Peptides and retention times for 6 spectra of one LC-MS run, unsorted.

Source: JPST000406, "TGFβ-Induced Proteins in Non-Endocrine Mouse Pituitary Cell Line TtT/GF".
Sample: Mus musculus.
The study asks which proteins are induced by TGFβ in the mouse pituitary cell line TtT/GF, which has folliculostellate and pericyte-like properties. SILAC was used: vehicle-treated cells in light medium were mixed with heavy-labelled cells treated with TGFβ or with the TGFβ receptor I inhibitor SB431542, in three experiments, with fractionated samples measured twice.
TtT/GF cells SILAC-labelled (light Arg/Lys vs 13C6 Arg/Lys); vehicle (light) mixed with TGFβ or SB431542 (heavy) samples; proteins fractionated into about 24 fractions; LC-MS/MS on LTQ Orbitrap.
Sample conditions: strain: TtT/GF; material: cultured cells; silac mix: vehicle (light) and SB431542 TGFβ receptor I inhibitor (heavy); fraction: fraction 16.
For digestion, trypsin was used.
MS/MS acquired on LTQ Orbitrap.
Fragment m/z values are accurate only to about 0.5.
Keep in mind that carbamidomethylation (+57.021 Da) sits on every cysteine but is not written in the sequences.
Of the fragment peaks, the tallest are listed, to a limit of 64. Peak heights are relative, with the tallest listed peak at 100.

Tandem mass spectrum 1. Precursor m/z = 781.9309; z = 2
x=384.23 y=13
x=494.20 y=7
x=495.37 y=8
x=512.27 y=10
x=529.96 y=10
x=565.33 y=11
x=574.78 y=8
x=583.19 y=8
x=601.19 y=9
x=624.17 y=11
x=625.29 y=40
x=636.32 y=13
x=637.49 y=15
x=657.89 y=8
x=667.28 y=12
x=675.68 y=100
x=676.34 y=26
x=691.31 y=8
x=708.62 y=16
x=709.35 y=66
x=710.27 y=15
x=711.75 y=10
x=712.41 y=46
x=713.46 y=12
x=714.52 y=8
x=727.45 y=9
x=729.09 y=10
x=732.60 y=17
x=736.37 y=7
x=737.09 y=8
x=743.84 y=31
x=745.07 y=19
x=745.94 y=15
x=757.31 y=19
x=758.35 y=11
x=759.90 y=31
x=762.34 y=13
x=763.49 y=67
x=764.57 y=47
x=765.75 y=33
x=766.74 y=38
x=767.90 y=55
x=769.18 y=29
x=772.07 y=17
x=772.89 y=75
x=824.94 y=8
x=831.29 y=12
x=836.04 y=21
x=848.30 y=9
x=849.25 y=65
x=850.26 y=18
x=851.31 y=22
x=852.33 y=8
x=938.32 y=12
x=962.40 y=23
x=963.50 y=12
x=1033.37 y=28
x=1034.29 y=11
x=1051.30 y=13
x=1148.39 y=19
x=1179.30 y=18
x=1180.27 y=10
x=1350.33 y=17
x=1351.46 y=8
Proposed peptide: VITTDALHSLQSGSK(+6.02) - 99%
Fragment matches: y4 at 384.23, y5-H2O at 494.20, y5 at 512.27, b5 at 529.96, y11++ at 574.78, b6-H2O at 583.19, b6 at 601.19, y6 at 625.29, y13++ at 675.68, y7 at 712.41, y7 13C at 713.46, precursor-H2O++ at 772.89, y8-H2O at 831.29, y8 at 849.25, y8 13C at 850.26, b8 at 851.31, b8 13C at 852.33, b9 at 938.32, y9 at 962.40, y9 13C at 963.50, y10 at 1033.37, y10 13C at 1034.29, b10 at 1051.30, y11 at 1148.39, b11 at 1179.30, b11 13C at 1180.27, y13 at 1350.33, y13 13C at 1351.46
Eluted at 54.2 min

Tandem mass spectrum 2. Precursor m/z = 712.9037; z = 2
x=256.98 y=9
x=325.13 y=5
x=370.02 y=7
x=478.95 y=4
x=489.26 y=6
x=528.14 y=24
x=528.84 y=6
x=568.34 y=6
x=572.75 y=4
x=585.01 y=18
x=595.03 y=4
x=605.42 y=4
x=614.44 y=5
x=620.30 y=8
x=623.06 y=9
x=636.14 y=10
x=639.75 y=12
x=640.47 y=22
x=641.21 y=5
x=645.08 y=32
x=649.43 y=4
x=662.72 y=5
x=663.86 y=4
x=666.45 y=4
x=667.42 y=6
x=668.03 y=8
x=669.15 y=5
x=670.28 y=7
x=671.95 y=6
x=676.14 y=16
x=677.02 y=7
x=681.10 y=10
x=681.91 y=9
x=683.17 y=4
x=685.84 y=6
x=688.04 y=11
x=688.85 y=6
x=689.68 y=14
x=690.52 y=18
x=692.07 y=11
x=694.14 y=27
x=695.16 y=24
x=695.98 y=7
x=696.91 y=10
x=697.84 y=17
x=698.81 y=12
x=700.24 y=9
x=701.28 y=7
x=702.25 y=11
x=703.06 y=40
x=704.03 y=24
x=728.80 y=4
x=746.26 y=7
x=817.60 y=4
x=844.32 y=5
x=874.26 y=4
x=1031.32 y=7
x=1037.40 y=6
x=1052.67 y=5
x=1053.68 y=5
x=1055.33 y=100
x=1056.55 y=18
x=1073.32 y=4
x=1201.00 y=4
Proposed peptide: GQALPQDLLHQAK(+6.02) - 98%
Fragment matches: b3 at 256.98, b4 at 370.02, y4 at 489.26, y10++ at 585.01, y11++ at 620.30, y9 at 1055.33
Eluted at 53.0 min

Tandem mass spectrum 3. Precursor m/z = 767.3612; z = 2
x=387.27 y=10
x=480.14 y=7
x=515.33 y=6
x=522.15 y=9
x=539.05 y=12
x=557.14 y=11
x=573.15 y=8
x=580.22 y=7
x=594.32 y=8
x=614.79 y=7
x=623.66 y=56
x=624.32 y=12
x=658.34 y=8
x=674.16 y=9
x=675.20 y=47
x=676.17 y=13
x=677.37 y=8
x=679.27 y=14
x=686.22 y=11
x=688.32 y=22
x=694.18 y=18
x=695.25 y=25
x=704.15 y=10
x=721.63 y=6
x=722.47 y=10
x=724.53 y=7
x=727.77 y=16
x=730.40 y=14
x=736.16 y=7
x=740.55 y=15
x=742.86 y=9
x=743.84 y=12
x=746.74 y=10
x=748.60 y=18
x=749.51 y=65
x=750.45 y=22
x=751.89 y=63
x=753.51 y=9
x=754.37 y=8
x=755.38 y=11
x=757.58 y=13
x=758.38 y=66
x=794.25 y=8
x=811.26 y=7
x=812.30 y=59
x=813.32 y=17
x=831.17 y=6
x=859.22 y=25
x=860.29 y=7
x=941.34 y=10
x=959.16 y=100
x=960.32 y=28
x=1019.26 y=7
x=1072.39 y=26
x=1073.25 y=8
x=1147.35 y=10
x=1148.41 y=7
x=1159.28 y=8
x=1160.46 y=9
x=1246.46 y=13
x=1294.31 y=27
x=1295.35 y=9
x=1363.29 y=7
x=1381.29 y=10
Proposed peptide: GTESSIFHCQFSK(+6.02) - 99%
Fragment matches: y7++ at 480.14, y4 at 515.33, b6-H2O at 557.14, y9++ at 580.22, y10-H2O++ at 614.79, y10++ at 623.66, y5 at 675.20, y5 13C at 676.17, y11++ at 688.32, a7 at 694.18, b7-H2O at 704.15, precursor-H2O++ at 758.38, y6-H2O at 794.25, y6 at 812.30, y6 13C at 813.32, a8 at 831.17, b8 at 859.22, b8 13C at 860.29, y7-H2O at 941.34, y7 at 959.16, y7 13C at 960.32, b9 at 1019.26, y8 at 1072.39, y8 13C at 1073.25, b10 at 1147.35, b10 13C at 1148.41, y10 at 1246.46, b11 at 1294.31, b11 13C at 1295.35
Eluted at 50.1 min

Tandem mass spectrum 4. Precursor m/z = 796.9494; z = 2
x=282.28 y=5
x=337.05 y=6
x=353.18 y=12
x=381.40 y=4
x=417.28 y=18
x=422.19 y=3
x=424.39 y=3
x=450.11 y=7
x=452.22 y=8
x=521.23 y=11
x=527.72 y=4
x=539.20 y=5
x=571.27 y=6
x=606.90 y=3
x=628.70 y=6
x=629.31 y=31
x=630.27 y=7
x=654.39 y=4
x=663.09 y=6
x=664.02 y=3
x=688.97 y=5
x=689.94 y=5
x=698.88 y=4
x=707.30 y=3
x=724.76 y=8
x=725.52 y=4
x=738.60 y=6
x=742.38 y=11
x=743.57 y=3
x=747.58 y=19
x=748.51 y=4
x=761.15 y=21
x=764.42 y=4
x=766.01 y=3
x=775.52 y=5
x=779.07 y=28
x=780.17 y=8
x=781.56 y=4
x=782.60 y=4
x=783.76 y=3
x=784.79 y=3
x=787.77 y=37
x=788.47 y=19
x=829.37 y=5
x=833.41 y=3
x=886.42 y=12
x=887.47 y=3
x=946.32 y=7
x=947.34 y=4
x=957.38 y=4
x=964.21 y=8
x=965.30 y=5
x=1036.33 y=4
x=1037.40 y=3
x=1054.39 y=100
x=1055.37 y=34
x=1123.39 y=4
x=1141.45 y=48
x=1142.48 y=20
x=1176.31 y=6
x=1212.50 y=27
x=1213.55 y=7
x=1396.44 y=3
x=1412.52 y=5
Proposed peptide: VPALASPAGSLPDHVR(+6.02) - 99%
Fragment matches: a4 at 353.18, y3 at 417.28, b5 at 452.22, b6-H2O at 521.23, y10++ at 527.72, b6 at 539.20, y11++ at 571.27, y12++ at 606.90, y5 at 629.31, y5 13C at 630.27, y14++ at 698.88, b8 at 707.30, y6 at 742.38, y6 13C at 743.57, y15++ at 747.58, b9 at 764.42, precursor-H2O++ at 787.77, y7 at 829.37, b10-H2O at 833.41, y8 at 886.42, y8 13C at 887.47, y9 at 957.38, b11 at 964.21, b11 13C at 965.30, y10 at 1054.39, y10 13C at 1055.37, y11-H2O at 1123.39, y11 at 1141.45, y11 13C at 1142.48, y12 at 1212.50, y12 13C at 1213.55, b15 at 1412.52
Eluted at 56.0 min

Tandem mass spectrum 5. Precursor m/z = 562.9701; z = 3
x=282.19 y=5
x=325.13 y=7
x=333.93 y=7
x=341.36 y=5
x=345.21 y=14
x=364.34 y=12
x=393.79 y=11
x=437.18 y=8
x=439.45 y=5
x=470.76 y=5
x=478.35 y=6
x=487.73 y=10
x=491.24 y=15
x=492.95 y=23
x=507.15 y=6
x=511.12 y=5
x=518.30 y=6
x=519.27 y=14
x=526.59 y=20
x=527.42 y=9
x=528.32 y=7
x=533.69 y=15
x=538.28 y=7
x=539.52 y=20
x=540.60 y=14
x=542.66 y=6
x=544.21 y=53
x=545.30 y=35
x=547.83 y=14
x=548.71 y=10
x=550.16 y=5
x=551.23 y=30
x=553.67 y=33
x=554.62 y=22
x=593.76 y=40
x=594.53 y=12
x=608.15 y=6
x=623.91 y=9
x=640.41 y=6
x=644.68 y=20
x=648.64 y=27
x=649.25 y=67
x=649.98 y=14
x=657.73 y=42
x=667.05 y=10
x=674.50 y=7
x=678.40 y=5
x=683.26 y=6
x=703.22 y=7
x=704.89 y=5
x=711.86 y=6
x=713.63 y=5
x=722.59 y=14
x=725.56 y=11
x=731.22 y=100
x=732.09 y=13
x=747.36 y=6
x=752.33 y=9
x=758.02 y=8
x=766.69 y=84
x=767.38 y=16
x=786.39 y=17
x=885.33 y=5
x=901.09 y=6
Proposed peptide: GPAFQSDVVHPASLQK(+6.02) - 99%
Fragment matches: a4 at 345.21, y7++ at 393.79, y9++ at 492.95, y15+++ at 544.21, y11++ at 593.76, y6 at 649.25, y12++ at 657.73, b7 at 703.22, y13++ at 731.22, y14++ at 766.69, y7 at 786.39
Eluted at 49.0 min

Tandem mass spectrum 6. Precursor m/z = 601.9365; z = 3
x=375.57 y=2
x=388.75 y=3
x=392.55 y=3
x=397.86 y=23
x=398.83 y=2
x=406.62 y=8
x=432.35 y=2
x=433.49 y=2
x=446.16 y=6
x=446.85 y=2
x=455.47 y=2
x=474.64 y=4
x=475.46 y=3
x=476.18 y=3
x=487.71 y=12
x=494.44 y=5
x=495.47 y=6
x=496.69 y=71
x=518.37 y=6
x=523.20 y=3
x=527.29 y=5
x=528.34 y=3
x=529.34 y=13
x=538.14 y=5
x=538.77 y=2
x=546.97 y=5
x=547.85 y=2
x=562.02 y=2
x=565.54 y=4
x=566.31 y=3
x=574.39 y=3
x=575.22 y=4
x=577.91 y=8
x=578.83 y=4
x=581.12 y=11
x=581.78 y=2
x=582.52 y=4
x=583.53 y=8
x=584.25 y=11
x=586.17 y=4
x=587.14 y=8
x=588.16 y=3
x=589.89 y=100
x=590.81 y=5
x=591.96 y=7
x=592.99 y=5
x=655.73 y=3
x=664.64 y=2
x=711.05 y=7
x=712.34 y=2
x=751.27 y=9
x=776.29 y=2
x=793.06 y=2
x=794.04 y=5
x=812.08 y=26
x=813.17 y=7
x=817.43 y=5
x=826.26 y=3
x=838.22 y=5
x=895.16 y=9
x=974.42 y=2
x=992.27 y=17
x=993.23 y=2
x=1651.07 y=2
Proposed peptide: AEHCVNTPGSFQCYK(+6.02) - 99%
Fragment matches: b7-H2O++ or b7-NH3++ at 397.86, b7++ at 406.62, y3 at 476.18, y8-H2O++ at 487.71, y8++ at 496.69, b10++ at 527.29, y13-H2O+++ at 529.34, y4-H2O at 586.17, y4-NH3 at 587.14, y4-NH3 13C at 588.16, b12++ at 664.64, b6 at 711.05, y5 at 751.27, b7 at 812.08, b7 13C at 813.17, b14++ at 826.26, y6 at 838.22, y7 at 895.16, y8 at 992.27, y8 13C at 993.23
Eluted at 41.6 min